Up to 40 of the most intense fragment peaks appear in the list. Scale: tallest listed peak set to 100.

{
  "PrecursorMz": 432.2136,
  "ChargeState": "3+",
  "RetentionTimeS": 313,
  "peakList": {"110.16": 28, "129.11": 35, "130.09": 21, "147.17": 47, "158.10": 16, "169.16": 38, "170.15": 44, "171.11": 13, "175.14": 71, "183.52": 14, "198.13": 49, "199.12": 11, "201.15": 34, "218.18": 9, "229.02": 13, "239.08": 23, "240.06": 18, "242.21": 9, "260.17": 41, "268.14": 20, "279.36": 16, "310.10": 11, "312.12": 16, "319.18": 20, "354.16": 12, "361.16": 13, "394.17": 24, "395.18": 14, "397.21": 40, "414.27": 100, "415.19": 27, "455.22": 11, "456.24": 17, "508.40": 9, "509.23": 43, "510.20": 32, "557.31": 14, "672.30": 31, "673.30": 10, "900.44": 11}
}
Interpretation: (pyro)-QSPVDIDTHTAK, 0.99
Molecular formula: C55H87N15O21; Calculated mass: 1293.6201 Da; Explained intensity: 32%; Backbone bonds with an ion: 7 of 11; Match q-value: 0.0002; Observed mass: 1293.619 Da; Residues whose order the peaks leave open: Q1-V4, D5-I6
Assigned peaks:
  147.17 y1
  218.18 y2
  319.18 y3
  456.24 y4
  557.31 y5
  279.36 y5^2+
  672.30 y6
  900.44 y8
  198.13 b4^2+
  312.12 b6^2+
  129.11 y1-18
  201.15 y2-17
  268.14 a3
  673.30 y6 iso1

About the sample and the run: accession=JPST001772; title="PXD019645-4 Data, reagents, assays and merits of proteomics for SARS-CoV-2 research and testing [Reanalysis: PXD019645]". Proteolytic enzyme: trypsin. The spectra were recorded on Orbitrap Fusion Lumos. Fragments were measured at unit resolution, so match them within 0.5 m/z.